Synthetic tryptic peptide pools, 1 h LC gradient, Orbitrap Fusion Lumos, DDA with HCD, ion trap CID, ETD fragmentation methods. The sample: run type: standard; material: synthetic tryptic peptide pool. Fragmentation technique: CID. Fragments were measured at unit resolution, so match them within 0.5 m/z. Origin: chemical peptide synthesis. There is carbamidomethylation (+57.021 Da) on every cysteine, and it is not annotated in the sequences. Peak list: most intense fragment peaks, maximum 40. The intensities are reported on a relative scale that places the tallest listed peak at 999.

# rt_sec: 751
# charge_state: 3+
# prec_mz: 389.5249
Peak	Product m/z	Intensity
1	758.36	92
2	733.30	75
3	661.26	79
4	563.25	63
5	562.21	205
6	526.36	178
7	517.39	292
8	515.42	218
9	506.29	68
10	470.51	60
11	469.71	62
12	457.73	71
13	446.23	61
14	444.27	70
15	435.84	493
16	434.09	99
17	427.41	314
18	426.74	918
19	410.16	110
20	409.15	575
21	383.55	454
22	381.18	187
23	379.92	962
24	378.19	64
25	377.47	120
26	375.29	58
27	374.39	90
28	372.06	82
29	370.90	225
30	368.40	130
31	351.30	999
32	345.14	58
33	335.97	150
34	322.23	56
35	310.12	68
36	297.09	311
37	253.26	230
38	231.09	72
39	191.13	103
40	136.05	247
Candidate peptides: {"HDGVPVKHYD": "almost certain, 99%"}
Modified residues: none | Chemical formula: C52H75N15O16 | Calculated monoisotopic mass: 1165.5516 Da | Bond coverage: 9 of 9 | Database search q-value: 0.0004 | Peptide ends: one end was not made by the enzyme | Residues the ladder does not order: none
Marked peaks: 136.05 imm. Y | 297.09 y2 | 310.12 b3 | 322.23 y5-H2O^2 | 370.90 y6-H2O^2 | 379.92 y6^2 | 381.18 a4 | 383.55 precursor-H2O^3 | 409.15 b4 | 410.16 b4+i | 426.74 b8-H2O^2 | 434.09 y3 | 435.84 b8^2 | 457.73 y8^2 | 515.42 y9^2 | 517.39 b9^2 | 562.21 y4 | 563.25 y4+i | 661.26 y5 | 733.30 b7 | 758.36 y6